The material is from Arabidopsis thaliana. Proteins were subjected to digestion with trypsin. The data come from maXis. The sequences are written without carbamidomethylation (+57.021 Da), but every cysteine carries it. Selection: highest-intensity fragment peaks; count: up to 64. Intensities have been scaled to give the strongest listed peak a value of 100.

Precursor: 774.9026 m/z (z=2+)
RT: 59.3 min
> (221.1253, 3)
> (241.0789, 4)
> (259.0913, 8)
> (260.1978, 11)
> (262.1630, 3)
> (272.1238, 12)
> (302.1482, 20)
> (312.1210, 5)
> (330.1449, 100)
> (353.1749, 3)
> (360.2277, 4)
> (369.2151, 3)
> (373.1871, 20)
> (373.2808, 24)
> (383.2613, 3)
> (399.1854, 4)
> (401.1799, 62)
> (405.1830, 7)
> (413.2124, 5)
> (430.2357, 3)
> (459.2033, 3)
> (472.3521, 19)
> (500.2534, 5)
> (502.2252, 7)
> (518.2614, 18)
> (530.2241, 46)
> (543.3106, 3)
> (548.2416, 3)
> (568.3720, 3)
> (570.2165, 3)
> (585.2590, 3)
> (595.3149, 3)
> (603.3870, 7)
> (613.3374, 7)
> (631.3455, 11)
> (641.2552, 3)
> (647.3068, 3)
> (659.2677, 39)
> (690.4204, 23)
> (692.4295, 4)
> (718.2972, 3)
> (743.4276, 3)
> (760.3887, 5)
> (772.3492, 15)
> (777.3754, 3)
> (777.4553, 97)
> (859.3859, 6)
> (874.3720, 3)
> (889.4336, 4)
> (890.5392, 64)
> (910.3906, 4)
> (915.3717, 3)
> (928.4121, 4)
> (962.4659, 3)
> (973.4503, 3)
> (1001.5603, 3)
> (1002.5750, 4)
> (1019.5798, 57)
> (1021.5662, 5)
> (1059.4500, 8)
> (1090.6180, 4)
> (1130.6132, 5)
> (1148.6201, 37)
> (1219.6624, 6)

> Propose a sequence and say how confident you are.
(-17.03)-QFAAEEISSMVLIK (very strong)

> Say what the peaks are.
int EE 259.0913, y2 260.1978, int AAE 272.1238, a3 302.1482, b3 330.1449, a4 373.1871, y3 373.2808, b4 401.1799, int SSMV 405.1830, y4 472.3521, b5 530.2241, y5 603.3870, b6-H2O 641.2552, b6 659.2677, y6 690.4204, b7 772.3492, y7 777.4553, b8 859.3859, y8 890.5392, b9-H2O 928.4121, y9-H2O 1001.5603, y9 1019.5798, b10-H2O 1059.4500, y10-H2O 1130.6132, y10 1148.6201, y11 1219.6624

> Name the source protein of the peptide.
Heat shock 70 kDa protein 18 (HSP70-18, Q9C7X7), residues 117 to 130; it is shared, with other genes numbering 4.

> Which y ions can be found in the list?
y2, y3, y4, y5, y6, y7, y8, y9, y10 and y11.